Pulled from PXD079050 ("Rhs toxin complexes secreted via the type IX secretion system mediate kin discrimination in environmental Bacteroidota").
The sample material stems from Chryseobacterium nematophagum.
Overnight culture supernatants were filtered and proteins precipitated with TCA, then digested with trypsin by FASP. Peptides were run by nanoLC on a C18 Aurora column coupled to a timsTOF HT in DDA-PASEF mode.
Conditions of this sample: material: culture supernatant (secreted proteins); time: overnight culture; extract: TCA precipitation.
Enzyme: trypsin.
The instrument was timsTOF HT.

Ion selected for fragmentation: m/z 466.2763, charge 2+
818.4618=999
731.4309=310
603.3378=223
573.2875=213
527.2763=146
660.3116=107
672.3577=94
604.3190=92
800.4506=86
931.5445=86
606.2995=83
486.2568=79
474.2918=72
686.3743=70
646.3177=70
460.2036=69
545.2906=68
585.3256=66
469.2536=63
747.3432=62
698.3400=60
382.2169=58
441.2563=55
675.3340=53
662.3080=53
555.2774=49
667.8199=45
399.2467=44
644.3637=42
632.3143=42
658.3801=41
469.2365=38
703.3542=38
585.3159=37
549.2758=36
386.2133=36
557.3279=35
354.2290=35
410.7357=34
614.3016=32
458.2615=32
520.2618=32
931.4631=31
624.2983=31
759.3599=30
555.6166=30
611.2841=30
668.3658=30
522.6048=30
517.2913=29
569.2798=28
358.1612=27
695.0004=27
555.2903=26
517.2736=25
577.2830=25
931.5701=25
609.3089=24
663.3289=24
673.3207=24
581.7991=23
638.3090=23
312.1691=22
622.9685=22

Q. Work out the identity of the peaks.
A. {"int EDI": 358.1612, "b4": 458.2615, "int SKED": 460.2036, "y4": 474.2918, "int KEDI": 486.2568, "a5": 545.2906, "b5-H2O": 555.2774, "b5": 573.2875, "y5-H2O": 585.3256, "y5": 603.3378, "a6": 658.3801, "b6-H2O": 668.3658, "b6": 686.3743, "y6": 731.4309, "y7-H2O": 800.4506, "y7": 818.4618, "precursor": 931.5445}

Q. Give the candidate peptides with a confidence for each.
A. ISKEDIVK
Match confidence: confident

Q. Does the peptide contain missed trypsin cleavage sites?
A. After K3; 1 in total.